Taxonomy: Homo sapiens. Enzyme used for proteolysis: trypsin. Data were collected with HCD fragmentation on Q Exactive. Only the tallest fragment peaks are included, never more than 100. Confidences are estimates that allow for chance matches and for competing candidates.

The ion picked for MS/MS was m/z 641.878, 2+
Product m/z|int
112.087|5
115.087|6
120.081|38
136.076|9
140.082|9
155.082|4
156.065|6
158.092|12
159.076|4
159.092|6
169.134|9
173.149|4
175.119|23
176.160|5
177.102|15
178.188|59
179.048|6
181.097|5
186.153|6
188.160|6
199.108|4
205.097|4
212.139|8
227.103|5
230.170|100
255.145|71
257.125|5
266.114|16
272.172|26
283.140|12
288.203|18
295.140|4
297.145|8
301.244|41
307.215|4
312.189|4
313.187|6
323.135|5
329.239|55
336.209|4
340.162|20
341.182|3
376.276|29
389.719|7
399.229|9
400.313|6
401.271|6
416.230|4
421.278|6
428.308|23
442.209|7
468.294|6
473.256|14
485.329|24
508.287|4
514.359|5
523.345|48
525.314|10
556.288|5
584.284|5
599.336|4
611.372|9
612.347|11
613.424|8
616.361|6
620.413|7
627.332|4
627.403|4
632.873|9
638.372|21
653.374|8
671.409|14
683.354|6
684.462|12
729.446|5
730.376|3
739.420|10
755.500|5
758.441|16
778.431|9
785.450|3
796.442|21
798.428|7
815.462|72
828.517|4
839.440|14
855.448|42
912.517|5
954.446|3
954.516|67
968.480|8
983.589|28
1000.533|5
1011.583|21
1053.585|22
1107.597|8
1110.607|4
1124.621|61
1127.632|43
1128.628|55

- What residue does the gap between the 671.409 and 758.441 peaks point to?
  The interval measures 87.032 and matches serine (S), residue mass 87.032.

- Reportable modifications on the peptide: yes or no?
  Yes. Modification(s): a TMT 6/10/11-plex tag on the N-terminus.

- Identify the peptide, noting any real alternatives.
  (+229.16)-VVGWSGPVPR
ID confidence: confident
Competing matches: nothing close

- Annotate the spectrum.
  {"112.087": "imm. R-NH3", "158.092": "y1-NH3", "159.092": "imm. W", "175.119": "y1", "230.170": "whole tag", "255.145": "y2-NH3", "272.172": "y2", "301.244": "a1", "329.239": "b1", "341.182": "internal SGPV", "400.313": "a2", "428.308": "b2", "468.294": "y4", "485.329": "b3", "508.287": "y5-NH3", "525.314": "y5", "612.347": "y6", "632.873": "precursor-H2O²⁺", "671.409": "b4", "758.441": "b5", "798.428": "y7", "815.462": "b6", "855.448": "y8", "912.517": "b7", "954.516": "y9", "983.589": "a8", "1011.583": "b8"}

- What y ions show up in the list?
  y1, y2, y4, y5, y6, y7, y8 and y9.

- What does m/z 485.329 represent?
  The ion b3 accounts for m/z 485.329: the first 3 residues (VVG), charge 1+.